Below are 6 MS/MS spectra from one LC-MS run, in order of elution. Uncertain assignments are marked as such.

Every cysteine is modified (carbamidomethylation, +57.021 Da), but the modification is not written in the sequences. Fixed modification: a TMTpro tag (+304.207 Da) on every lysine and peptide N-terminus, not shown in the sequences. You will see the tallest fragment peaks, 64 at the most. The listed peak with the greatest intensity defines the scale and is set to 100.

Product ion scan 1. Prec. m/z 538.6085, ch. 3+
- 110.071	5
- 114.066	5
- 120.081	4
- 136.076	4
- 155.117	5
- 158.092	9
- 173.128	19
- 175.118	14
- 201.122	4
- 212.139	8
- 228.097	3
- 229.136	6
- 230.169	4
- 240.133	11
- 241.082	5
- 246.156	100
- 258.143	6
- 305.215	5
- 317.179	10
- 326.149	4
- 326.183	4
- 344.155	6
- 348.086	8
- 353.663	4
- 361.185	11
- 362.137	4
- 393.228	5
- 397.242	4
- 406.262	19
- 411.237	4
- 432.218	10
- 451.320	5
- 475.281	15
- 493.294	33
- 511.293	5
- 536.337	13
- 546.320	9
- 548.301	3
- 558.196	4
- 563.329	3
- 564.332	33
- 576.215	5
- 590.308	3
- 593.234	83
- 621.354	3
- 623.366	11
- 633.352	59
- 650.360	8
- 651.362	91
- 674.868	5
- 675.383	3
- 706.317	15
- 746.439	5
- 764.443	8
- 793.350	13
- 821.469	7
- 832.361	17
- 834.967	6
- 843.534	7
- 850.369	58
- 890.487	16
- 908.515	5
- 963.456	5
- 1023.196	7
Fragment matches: no ion series assigned
Best hit: unknown
Precursor neutral mass: 1612.804 Da

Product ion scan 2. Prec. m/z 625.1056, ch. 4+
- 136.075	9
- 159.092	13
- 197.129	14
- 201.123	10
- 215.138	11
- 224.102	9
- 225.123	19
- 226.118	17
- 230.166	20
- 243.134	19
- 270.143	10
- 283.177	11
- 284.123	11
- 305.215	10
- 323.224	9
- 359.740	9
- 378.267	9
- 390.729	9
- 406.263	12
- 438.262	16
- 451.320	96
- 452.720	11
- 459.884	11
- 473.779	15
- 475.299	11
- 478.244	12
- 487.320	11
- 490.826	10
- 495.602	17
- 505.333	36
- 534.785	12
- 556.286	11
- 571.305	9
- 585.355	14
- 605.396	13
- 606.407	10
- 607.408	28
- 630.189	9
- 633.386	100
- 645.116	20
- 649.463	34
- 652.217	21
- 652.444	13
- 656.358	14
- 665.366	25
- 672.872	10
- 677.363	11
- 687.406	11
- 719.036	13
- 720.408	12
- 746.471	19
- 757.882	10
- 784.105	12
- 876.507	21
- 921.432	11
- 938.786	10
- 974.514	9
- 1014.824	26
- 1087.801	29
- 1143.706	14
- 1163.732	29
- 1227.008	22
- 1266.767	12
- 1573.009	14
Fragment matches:
  305.215 whole tag
  378.267 a1
  406.263 b1
  438.262 y5-17(2+)
  451.320 y1
  487.320 b2-18
  505.333 b2
  605.396 a3
  607.408 y3
  633.386 b3
  746.471 b4
Best hit: TVQIEASTVEIEERGVK with an M+1 precursor, probability 0.65 / other, probability 0.35
Precursor neutral mass: 2496.393 Da (M+1 peak)

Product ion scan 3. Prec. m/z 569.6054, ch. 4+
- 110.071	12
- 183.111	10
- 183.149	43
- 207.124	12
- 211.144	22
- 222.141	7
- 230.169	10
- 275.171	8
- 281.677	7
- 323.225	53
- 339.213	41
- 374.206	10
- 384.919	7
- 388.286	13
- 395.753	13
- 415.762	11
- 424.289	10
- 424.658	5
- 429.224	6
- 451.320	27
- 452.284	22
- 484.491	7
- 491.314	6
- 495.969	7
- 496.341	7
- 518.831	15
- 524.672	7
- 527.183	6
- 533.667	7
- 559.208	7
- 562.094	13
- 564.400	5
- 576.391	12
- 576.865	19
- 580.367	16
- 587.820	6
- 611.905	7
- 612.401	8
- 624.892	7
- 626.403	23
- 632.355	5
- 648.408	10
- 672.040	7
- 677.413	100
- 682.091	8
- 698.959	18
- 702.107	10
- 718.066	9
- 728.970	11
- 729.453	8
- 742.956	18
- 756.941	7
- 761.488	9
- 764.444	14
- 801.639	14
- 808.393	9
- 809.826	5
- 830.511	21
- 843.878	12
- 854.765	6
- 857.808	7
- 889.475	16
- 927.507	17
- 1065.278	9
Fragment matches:
  281.677 y2-18(2+)
  339.213 y3(2+)
  395.753 y4(2+)
  424.289 a1
  451.320 y1
  452.284 b1
  580.367 y2
  677.413 y3
  742.956 b8(2+)
Best hit: FVGKTLETLPEK with an M+1 precursor, probability 0.60 / other, probability 0.40
Precursor neutral mass: 2274.392 Da (M+1 peak)

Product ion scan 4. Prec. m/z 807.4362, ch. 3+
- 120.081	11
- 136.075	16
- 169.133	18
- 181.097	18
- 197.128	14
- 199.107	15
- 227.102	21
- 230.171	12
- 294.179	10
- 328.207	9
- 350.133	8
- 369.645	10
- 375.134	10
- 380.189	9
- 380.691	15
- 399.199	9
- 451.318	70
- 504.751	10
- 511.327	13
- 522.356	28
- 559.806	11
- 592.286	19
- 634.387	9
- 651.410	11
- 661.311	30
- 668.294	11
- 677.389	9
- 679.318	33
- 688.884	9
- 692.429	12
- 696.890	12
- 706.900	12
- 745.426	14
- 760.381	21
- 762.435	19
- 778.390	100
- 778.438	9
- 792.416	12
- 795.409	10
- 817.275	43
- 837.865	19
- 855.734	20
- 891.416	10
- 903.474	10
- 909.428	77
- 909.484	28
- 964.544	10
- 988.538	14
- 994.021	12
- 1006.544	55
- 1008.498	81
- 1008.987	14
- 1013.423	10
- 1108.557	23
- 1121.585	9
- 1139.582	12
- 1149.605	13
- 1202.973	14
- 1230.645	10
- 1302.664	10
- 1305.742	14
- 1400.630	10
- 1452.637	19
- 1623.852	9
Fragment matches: no ion series assigned
Best hit: no reliable match
Precursor neutral mass: 2419.287 Da

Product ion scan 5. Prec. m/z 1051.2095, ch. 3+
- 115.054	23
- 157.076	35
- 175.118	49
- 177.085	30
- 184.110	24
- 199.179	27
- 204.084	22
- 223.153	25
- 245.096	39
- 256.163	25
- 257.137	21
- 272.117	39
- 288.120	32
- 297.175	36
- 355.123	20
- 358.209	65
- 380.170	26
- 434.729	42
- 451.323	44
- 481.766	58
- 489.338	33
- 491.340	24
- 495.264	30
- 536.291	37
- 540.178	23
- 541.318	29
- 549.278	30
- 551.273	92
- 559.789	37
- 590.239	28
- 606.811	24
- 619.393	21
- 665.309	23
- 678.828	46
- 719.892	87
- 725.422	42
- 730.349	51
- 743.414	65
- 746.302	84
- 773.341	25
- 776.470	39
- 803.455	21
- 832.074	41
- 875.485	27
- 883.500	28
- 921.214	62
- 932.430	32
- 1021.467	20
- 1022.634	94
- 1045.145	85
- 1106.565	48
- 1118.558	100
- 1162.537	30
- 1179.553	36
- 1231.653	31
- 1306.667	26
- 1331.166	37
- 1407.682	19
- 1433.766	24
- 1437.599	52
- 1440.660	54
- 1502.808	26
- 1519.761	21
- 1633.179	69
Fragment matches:
  175.118 y1
  489.338 b2
  549.278 y4
  875.485 b5
  932.430 y8-18
  1021.467 y9
  1118.558 b7
  1231.653 b8
  1502.808 b11
Best hit: ALEEQNELLSAELGGLRAQSADTSWR with an M+3 precursor, probability 0.85 / other, probability 0.15
Molecular formula: C128[13C]7H219N37[15N]2O47
Protein: Nestin (NES, P48681)
Precursor neutral mass: 3150.607 Da (M+3 peak)

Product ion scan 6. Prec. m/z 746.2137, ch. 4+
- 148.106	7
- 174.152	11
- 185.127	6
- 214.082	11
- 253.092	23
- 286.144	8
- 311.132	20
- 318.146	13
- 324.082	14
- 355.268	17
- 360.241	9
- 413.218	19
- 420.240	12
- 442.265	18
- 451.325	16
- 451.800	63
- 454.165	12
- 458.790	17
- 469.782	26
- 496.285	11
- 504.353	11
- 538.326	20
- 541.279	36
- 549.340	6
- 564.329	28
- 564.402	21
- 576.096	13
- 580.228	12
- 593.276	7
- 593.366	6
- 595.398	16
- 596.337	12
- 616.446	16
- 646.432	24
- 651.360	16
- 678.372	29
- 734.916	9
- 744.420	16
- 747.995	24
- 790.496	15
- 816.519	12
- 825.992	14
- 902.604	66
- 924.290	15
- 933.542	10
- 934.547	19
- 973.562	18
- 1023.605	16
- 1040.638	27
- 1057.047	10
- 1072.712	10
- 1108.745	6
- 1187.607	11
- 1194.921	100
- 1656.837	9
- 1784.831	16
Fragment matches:
  451.325 y1
  451.800 y5(2+)
  564.402 y2
  616.446 b3
  747.995 y11(2+)
  790.496 b5
  902.604 y5
  934.547 b7
  973.562 b8-18
  1072.712 y7
Best hit: VVLSSGSGPGLDLPLVLGLPLQLK with an M+1 precursor, probability 0.90
Molecular formula: C126[13C]14H240N28[15N]4O37
Protein: Sex hormone-binding globulin (SHBG, P04278)
Precursor neutral mass: 2980.826 Da (M+1 peak)

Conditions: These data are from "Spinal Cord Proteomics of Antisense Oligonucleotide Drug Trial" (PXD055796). Source species: Homo sapiens. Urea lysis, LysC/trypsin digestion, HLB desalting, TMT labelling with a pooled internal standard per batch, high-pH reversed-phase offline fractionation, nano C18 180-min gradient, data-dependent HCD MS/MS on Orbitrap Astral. Sample details: run type: fraction series; material: spinal cord tissue; extract: high-pH reversed-phase peptide fraction; fraction: 58. Digest: trypsin. Fragmentation was carried out by HCD, with Orbitrap Astral as the instrument.